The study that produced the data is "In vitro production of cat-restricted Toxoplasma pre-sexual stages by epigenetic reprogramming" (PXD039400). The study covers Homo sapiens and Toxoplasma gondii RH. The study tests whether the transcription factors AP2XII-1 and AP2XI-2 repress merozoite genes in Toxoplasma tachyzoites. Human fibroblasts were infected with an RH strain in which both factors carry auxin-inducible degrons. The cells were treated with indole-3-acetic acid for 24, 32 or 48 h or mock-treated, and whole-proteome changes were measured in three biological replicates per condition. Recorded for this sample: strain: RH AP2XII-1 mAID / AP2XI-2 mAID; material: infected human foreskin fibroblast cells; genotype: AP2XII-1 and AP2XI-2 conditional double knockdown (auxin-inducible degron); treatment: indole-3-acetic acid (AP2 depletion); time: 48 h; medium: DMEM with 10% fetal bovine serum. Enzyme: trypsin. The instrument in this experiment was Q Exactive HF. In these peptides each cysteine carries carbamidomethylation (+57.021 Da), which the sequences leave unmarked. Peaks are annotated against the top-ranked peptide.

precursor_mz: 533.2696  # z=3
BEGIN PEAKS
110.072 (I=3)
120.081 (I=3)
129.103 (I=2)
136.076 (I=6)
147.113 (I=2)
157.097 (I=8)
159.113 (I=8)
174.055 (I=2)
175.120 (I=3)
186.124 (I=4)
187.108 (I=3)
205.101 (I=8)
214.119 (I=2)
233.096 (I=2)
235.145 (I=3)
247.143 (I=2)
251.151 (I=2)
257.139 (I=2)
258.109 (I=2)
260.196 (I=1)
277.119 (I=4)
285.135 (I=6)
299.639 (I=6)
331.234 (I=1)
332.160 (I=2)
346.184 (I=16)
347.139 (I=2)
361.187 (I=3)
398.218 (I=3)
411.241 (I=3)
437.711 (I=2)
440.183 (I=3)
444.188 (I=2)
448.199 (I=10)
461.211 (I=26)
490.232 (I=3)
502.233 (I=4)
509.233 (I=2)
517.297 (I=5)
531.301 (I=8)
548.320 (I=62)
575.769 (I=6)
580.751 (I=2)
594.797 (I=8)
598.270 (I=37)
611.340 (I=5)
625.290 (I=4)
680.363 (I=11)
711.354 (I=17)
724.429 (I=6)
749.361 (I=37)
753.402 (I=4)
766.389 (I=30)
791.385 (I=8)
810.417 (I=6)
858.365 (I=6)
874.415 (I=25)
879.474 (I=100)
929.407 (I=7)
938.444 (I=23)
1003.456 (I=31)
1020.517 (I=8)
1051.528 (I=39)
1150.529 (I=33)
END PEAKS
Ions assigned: 110.072 (imm(H)); 120.081 (imm(F)); 129.103 (y1-H2O); 136.076 (imm(Y)); 147.113 (y1); 235.145 (a2); 258.109 (int. GEA); 260.196 (y2); 331.234 (y3); 398.218 (int. FHL); 448.199 (int. YFH); 461.211 (y8-NH3^2); 509.233 (int. HLEE); 517.297 (y5); 594.797 (y10^2); 680.363 (y6); 791.385 (y7-H2O); 938.444 (y8); 1051.528 (y9)
Candidates:
#1 VYFHLEEYGEALK, probability 0.99
Formula: C76H108N16O22
Calculated mass: 1596.7824 Da
Precursor error: +2.9 ppm
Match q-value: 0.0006
Order not shown by the fragments: V1-F3, G9-E10